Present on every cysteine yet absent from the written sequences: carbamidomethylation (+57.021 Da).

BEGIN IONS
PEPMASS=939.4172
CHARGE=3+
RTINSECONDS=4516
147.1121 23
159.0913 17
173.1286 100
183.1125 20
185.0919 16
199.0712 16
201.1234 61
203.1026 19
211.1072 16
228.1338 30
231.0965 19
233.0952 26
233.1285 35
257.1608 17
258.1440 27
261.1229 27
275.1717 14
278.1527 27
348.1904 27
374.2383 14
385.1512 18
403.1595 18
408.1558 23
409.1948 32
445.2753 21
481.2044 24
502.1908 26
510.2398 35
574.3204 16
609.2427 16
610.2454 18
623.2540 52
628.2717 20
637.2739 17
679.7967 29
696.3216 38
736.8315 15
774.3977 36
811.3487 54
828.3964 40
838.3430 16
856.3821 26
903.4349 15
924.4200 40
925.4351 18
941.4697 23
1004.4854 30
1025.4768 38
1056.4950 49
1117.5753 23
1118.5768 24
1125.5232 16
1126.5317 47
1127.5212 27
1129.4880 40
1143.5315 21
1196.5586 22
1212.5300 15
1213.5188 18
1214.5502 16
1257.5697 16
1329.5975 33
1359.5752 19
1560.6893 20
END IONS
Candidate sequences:
  TVFVEHDLDSADTEMTTIDWTMMK | 0.99
Chemical formula: C121H186N28O43S3
Calculated mass: 2815.2391 Da
Precursor mass error: -3.3 ppm
Explained intensity: 56%
Backbone bonds with an ion: 18 of 23
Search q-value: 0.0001
Taxon: Madurella mycetomatis
Neutral mass: 2815.230 Da
Order not fixed by the main ion series: T1-V2, V4-D7, T13-E14
Peak assignments:
ion	m/z
y1+	147.1121
immonium W	159.0913
a2+	173.1286
b2-H2O+	183.1125
internal TT-H2O	185.0919
b2+	201.1234
internal TT	203.1026
internal TE	231.0965
internal MT	233.0952
y2-NH3+	261.1229
y2+	278.1527
b3+	348.1904
internal DWT-H2O	385.1512
internal DWT	403.1595
y3+	409.1948
internal VEHD	481.2044
y4+	510.2398
y5+	696.3216
y6+	811.3487
b7+	828.3964
y7+	924.4200
b8+	941.4697
y8+	1025.4768
b9+	1056.4950
b10-H2O+	1125.5232
y9+	1126.5317
b10+	1143.5315
b11-H2O+	1196.5586
b11+	1214.5502
y10+	1257.5697
b12+	1329.5975

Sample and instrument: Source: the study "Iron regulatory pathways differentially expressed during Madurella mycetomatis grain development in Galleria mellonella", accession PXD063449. Derived from Madurella mycetomatis. Sample conditions: strain: MM55; material: mycelia; treatment: iron limitation; time: 7 days; medium: iron-deplete yeast nitrogen base with glucose and glutamine, pH 6.5; extract: SDS lysate, FASP tryptic digest. The digestion used trypsin. Measured on Q Exactive (HCD).